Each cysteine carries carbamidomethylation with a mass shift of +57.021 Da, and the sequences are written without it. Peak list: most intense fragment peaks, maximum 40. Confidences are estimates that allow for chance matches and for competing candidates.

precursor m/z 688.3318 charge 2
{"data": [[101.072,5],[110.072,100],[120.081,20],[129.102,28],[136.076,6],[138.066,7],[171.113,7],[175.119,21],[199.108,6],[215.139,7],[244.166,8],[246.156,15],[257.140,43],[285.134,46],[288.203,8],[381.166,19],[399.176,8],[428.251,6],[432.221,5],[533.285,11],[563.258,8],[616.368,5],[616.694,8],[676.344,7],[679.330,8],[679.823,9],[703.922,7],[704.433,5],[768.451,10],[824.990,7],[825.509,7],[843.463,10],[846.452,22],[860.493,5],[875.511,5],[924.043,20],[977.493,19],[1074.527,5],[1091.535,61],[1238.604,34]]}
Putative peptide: HFNMGLLMGEAR, almost certain, 99%
Modified residues: none; Formula: C59H94N18O16S2; Calculated mass: 1374.6537 Da; Share of listed intensity explained: 71%; Cleavages seen: 9 of 11; From protein: Glutamine--tRNA ligase (QARS1, P47897); Protein positions: 143-154; Protein's organism: Homo sapiens
Marked peaks:
m/z 110.072: imm. H
m/z 120.081: imm. F
m/z 171.113: GL internal
m/z 175.119: y(1)
m/z 246.156: y(2)
m/z 257.140: a(2)
m/z 285.134: b(2)
m/z 381.166: b(3)-H2O
m/z 399.176: b(3)
m/z 432.221: y(4)
m/z 563.258: y(5)
m/z 676.344: y(6)
m/z 679.330: precursor-H2O²⁺
m/z 679.823: precursor-NH3²⁺
m/z 846.452: y(8)
m/z 977.493: y(9)
m/z 1091.535: y(10)
m/z 1238.604: y(11)

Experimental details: The sample material stems from Homo sapiens. Experimental condition: run type: fraction series; strain: Hep3B; material: cells; health: hepatocellular carcinoma; method: Q Exactive, data-dependent LC-MS/MS; fraction: fraction 15. Fragmented using HCD.